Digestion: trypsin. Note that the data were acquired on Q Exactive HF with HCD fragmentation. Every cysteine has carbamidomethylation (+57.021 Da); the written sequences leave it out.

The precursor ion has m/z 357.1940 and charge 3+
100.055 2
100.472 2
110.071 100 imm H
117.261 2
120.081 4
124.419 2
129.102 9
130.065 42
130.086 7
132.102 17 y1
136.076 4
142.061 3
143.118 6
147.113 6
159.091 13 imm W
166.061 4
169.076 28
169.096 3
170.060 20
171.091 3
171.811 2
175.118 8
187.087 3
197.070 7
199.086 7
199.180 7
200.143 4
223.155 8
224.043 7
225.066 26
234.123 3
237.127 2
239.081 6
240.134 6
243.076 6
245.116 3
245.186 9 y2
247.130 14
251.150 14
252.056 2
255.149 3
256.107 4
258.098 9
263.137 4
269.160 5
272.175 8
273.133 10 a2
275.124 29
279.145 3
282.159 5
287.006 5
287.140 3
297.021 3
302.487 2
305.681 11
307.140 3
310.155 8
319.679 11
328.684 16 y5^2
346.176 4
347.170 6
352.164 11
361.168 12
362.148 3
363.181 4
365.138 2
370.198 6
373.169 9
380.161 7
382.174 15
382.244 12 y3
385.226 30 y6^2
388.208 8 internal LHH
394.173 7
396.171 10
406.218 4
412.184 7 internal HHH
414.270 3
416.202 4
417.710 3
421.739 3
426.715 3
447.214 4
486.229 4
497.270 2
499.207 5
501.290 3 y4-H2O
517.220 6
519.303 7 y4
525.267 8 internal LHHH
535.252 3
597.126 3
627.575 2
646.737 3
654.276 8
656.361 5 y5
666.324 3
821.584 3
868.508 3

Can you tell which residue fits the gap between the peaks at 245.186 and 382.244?
The match is histidine (H): gap 137.058, residue mass 137.059.

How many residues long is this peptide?
Length: 8 residues.

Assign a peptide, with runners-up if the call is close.
1. NWLHHHLI, 0.99

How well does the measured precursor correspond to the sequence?
-1.5 ppm, based on a calculated m/z of 357.1945.

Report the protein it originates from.
Carboxymethylenebutenolidase homolog (At1g35420, F4HYC8, Arabidopsis thaliana), residues 308 to 315 (not unique: other genes encoding it, 3).